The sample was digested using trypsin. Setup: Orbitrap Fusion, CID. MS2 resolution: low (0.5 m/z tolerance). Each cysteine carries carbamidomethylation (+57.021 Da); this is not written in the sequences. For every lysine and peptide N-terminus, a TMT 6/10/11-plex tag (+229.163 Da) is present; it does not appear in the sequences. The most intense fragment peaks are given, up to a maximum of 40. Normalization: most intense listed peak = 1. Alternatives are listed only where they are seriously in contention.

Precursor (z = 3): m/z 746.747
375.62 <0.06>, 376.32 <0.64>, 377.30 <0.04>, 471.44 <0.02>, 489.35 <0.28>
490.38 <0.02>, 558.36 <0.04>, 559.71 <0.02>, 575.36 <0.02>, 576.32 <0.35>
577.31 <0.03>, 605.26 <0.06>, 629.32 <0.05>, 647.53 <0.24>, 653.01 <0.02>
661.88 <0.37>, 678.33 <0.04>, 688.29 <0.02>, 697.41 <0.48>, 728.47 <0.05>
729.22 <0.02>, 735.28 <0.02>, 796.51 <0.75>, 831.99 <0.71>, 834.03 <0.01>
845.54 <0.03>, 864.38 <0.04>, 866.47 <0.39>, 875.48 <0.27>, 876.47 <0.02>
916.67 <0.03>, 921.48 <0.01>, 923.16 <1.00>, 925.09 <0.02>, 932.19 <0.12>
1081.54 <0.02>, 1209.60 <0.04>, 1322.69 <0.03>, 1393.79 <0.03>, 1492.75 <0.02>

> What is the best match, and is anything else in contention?
DGYLGEGCQIAVVASLK
Match confidence: 0.99

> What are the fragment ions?
376.32 [y1], 377.30 [y1+i], 489.35 [y2], 490.38 [y2+i], 558.36 [y3-H2O], 576.32 [y3], 577.31 [y3+i], 605.26 [b9^2], 629.32 [y4-H2O], 647.53 [y4], 653.01 [b10-H2O^2], 661.88 [b10^2], 678.33 [b4], 697.41 [b11^2], 728.47 [y5-H2O], 796.51 [b13^2], 831.99 [b14^2], 845.54 [y6], 864.38 [b6], 866.47 [b15-H2O^2], 875.48 [b15^2], 916.67 [y7], 921.48 [b7], 923.16 [b16-H2O^2], 932.19 [b16^2], 1081.54 [b8], 1209.60 [b9], 1322.69 [b10], 1393.79 [b11], 1492.75 [b12]

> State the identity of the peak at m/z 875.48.
The signal at m/z 875.48 corresponds to b15^2, namely the first 15 residues (DGYLGEGCQIAVVAS), charge 2+.

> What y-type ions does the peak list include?
y1, y2, y3, y4, y6 and y7.

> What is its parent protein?
EGF-like domain-containing protein (PAPYR_5068, A0ABQ8UMT4), residues 437 to 453.